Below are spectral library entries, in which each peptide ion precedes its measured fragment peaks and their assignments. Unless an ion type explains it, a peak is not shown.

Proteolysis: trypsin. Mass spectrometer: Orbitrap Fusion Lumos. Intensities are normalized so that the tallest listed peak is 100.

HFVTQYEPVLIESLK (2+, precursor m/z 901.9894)
1) 110.071	47 [imm. H]
2) 129.101	9 [y1-18]
3) 130.086	7 [y1-17]
4) 147.113	13 [y1]
5) 169.133	7 [internal PV-28]
6) 197.128	8 [internal PV]
7) 230.113	6 [internal TQ]
8) 257.139	67 [a2]
9) 260.197	7 [y2]
10) 285.134	100 [b2]
11) 310.212	14 [internal PVL]
12) 347.229	14 [y3]
13) 366.191	56 [b3-18]
14) 384.204	16 [b3]
15) 439.254	4 [internal EPVL]
16) 453.211	5 [b7^2]
17) 458.256	9 [y4-18]
18) 467.242	11 [b4-18]
19) 476.270	19 [y4]
20) 552.342	9 [internal PVLIE]
21) 589.353	13 [y5]
22) 613.306	11 [b5]
23) 702.440	11 [y6]
24) 776.372	8 [b6]
25) 898.560	44 [y8]
26) 905.413	45 [b7]
27) 1002.467	9 [b8]
28) 1027.604	12 [y9]
29) 1083.521	7 [b9-18]
30) 1101.526	23 [b9]
31) 1190.659	11 [y10]
32) 1214.607	14 [b10]
33) 1419.768	12 [y12]
34) 1518.826	17 [y13]
Assignment confidence: 99%

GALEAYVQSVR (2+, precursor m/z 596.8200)
1) 101.071	3 [a2]
2) 129.066	3 [b2]
3) 136.075	4 [imm. Y]
4) 157.133	2 [internal AL-28]
5) 175.119	9 [y1]
6) 185.128	2 [internal AL]
7) 207.113	2 [internal AY-28]
8) 215.138	9 [internal LE-28]
9) 235.107	2 [internal AY]
10) 242.149	16 [b3]
11) 243.133	17 [internal LE]
12) 274.186	3 [y2]
13) 314.169	9 [internal ALE]
14) 343.195	5 [a4]
15) 346.140	2 [internal EAY-18]
16) 353.181	2 [b4-18]
17) 361.218	12 [y3]
18) 364.149	2 [internal EAY]
19) 371.192	6 [b4]
20) 414.235	3 [a5]
21) 442.227	3 [b5]
22) 472.252	4 [y4-17]
23) 489.279	25 [y4]
24) 588.345	37 [y5]
25) 734.378	2 [y6-17]
26) 751.408	71 [y6]
27) 805.419	3 [y7-17]
28) 822.445	100 [y7]
29) 933.473	11 [y8-18]
30) 951.487	67 [y8]
31) 1064.569	6 [y9]
Assignment confidence: 99%

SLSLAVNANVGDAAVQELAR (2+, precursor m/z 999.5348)
1) 173.128	19 [a2]
2) 175.119	13 [y1]
3) 201.123	27 [b2]
4) 254.149	7 [internal SLA-18]
5) 270.144	26 [b3-18]
6) 272.161	14 [internal SLA]
7) 285.154	5 [internal AVN]
8) 288.156	18 [b3]
9) 359.239	8 [y3]
10) 383.228	20 [b4-18]
11) 444.279	5 [a5]
12) 454.266	20 [b5-18]
13) 472.275	12 [b5]
14) 488.285	9 [y4]
15) 616.336	16 [y5]
16) 715.407	8 [y6]
17) 756.426	5 [b8]
18) 786.451	11 [y7]
19) 857.482	61 [y8]
20) 972.505	8 [y9]
21) 1029.530	100 [y10]
22) 1128.601	25 [y11]
23) 1225.614	12 [y12-17]
24) 1242.636	50 [y12]
25) 1313.676	38 [y13]
26) 1427.718	84 [y14]
27) 1526.791	33 [y15]
28) 1597.823	19 [y16]
Assignment confidence: 99%

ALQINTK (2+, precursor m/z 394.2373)
1) 101.071	14 [imm. Q]
2) 129.102	21 [y1-18]
3) 130.086	7 [y1-17]
4) 147.113	18 [y1]
5) 157.133	100 [a2]
6) 185.128	15 [b2]
7) 188.103	4 [internal NT-28]
8) 214.155	10 [internal LQ-28]
9) 216.097	6 [internal NT]
10) 228.132	4 [internal IN]
11) 230.150	6 [y2-18]
12) 242.149	12 [internal LQ]
13) 248.160	22 [y2]
14) 344.191	5 [y3-18]
15) 345.175	14 [y3-17]
16) 362.202	38 [y3]
17) 457.242	3 [internal QINT]
18) 475.286	29 [y4]
19) 585.333	27 [y5-18]
20) 586.318	47 [y5-17]
21) 603.344	31 [y5]
22) 716.431	4 [y6]
Assignment confidence: 99%

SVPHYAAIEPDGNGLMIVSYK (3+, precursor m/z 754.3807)
1) 102.055	20 [imm. E]
2) 129.102	14 [y1-18]
3) 136.076	17 [imm. Y]
4) 147.112	23 [y1]
5) 159.113	34 [a2]
6) 185.092	12 [internal PD-28]
7) 213.087	30 [internal PD]
8) 235.119	48 [internal PH]
9) 270.108	12 [internal PDG]
10) 310.175	27 [y2]
11) 384.151	17 [internal PDGN]
12) 397.208	68 [y3]
13) 421.218	16 [b4]
14) 469.219	31 [internal PHYA]
15) 496.277	50 [y4]
16) 540.255	70 [internal PHYAA]
17) 556.288	19 [a5]
18) 584.280	22 [b5]
19) 609.366	34 [y5]
20) 653.339	44 [internal PHYAAI]
21) 655.320	30 [b6]
22) 708.343	31 [b7-18]
23) 726.355	72 [b7]
24) 740.398	70 [y6]
25) 821.428	20 [b8-18]
26) 839.440	37 [b8]
27) 910.507	36 [y8]
28) 968.481	49 [b9]
29) 1081.569	39 [y10]
30) 1196.597	19 [y11]
31) 1276.630	40 [y12-17]
32) 1293.648	100 [y12]
Assignment confidence: 99%